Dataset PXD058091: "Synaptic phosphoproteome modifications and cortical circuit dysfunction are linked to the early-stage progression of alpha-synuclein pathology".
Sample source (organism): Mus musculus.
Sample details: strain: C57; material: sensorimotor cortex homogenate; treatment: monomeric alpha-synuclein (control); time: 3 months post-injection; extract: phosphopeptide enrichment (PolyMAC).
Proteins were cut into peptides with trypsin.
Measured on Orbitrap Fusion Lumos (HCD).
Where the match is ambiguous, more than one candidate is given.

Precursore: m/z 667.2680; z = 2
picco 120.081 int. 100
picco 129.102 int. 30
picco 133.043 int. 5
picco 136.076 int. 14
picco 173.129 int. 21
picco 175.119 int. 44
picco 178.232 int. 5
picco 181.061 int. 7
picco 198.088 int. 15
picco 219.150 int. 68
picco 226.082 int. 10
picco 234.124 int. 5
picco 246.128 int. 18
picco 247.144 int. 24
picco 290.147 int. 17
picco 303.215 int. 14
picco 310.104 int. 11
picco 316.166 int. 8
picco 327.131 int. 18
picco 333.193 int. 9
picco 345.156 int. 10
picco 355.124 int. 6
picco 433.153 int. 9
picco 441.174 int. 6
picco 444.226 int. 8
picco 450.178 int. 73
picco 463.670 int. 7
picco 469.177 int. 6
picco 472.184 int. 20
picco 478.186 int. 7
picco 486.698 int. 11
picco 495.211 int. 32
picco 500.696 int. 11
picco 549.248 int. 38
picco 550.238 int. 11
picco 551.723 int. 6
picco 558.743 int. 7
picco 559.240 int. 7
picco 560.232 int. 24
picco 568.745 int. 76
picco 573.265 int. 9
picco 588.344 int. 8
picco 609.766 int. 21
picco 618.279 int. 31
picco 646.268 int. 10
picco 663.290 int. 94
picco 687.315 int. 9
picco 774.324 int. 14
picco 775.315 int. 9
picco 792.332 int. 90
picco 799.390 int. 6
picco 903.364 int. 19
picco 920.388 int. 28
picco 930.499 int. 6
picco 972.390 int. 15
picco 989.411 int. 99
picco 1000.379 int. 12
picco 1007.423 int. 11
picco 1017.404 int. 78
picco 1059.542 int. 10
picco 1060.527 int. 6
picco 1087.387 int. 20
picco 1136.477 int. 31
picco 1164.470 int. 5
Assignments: [(120.08, "imm F"), (133.04, "imm C(cam)"), (175.12, "y1"), (219.15, "a2"), (247.14, "b2"), (290.15, "y2"), (316.17, "b3-H3PO4"), (433.15, "y3-NH3"), (444.23, "b4-H3PO4"), (450.18, "y3"), (495.21, "y8-H3PO4++"), (549.25, "y4"), (568.75, "y9-H3PO4++"), (573.27, "b5-H3PO4"), (618.28, "prec-H3PO4++"), (646.27, "y5-NH3"), (663.29, "y5"), (687.32, "b6-H3PO4"), (774.32, "y6-H2O"), (792.33, "y6"), (903.36, "y7-NH3"), (920.39, "y7"), (989.41, "y8-H3PO4"), (1087.39, "y8"), (1136.48, "y9-H3PO4")]
Sequence: VFS[Phospho]QENVC[Carbamidomethyl]DR [near certain]
Modifications: phosphorylation on S3 and carbamidomethylation on C8; Molecular formula: C51H81N16O22PS; Calculated monoisotopic mass: 1332.5170 Da; Mass error: +3.4 ppm; Intensity explained: 65%; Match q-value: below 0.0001; Protein match: Capping protein inhibiting regulator of actin like (Cracdl, E9Q3M9); Species: Mus musculus